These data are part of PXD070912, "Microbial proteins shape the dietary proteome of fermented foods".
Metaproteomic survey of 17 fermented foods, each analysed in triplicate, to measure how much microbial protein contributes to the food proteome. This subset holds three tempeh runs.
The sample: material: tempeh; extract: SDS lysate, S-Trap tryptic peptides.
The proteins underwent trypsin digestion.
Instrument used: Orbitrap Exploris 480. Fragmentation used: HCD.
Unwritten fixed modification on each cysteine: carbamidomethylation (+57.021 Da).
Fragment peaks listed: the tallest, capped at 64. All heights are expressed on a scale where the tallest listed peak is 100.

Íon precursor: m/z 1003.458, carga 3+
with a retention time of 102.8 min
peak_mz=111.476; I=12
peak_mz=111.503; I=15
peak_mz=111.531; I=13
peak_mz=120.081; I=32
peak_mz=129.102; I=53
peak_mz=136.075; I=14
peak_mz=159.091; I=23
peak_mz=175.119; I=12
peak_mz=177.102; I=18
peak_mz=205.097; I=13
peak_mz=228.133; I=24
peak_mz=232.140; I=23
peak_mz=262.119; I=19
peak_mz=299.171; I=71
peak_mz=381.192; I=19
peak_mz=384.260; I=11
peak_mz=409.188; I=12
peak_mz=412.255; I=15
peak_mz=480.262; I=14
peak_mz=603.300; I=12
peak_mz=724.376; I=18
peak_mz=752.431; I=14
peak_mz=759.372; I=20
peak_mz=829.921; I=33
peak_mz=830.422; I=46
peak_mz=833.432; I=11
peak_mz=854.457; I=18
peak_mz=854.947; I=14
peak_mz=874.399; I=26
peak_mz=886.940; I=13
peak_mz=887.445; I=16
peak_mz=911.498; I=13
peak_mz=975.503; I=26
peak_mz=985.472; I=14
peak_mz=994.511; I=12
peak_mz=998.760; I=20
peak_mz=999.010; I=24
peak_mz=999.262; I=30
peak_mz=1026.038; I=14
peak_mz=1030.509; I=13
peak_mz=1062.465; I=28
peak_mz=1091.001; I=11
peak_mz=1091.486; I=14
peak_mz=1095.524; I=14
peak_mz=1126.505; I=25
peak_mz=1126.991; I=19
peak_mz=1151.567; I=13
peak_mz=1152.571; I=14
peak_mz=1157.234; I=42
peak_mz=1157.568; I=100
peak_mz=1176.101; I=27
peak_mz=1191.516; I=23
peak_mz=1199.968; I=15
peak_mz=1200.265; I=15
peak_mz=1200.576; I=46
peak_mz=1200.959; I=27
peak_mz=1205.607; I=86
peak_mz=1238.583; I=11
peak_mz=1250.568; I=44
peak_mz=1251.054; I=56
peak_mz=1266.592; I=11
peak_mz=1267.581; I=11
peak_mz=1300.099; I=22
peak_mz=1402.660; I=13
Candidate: GFGFVTFASENSMKDAIEGM(ox)NGQNLDGR, probability 60%; or GFGFVTFASENSM(ox)KDAIEGMNGQNLDGR, probability 30%
Fragment ions, taking the likeliest candidate: 175.119: y(1) | 232.140: y(2) | 759.372: y(7) | 1091.486: y(20)^2 | 1126.991: y(21)^2 | 1251.054: y(23)^2 | 205.097: b(2) | 262.119: b(3) | 409.188: b(4) | 874.399: y(16)-NH3^2 | 1191.516: y(22)-H2O^2 | 177.102: a(2) | 381.192: a(4) | 120.081: F immonium
Probably mixed in: LNALKPDNRIESEGGLIETWNPNNKPFQCAGVALSR/4 at m/z 1003.01, with 228.133: b(2) | 299.171: b(3) | 412.255: b(4) | 752.431: b(7) | 833.432: y(8) | 1205.607: y(11)